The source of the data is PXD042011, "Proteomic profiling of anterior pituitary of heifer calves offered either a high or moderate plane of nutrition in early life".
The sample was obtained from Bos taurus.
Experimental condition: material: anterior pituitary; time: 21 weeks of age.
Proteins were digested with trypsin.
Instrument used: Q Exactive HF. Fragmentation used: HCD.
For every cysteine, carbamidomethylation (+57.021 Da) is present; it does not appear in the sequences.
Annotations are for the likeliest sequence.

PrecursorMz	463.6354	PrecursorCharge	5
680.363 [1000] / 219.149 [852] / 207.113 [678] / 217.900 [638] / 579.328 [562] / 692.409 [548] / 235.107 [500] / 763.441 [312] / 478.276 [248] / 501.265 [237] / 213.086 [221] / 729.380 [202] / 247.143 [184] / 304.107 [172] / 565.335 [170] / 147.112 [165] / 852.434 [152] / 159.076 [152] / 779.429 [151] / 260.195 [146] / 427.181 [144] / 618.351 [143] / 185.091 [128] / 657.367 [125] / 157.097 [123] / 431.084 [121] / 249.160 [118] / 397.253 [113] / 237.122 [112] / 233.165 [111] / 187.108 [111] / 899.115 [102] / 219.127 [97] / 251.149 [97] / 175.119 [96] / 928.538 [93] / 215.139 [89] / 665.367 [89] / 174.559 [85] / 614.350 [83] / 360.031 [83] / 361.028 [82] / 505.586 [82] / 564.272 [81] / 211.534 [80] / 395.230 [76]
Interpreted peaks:
147.112,y1 +K
260.195,y2 +L
397.253,y3 +H
852.434,y7
505.586,y13(3+)
159.076,b2 +SA
501.265,b5 +KVD
614.350,b6 +I
729.380,b7 +D
680.363,y5-18
427.181,internal PDVD
Possible peptides:
- SAKVDIDAPDVDVHGPDWHLK [probable, 90%]
Molecular formula: C103H156N28O33
Monoisotopic mass: 2313.1390 Da
Intensity explained: 25%
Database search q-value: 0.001
Protein: AHNAK nucleoprotein (AHNAK, A0A3Q1NE82)
Location: 858-878
Residues the ladder does not order: S1-A2, K3-D5, P9-H14, G15-W18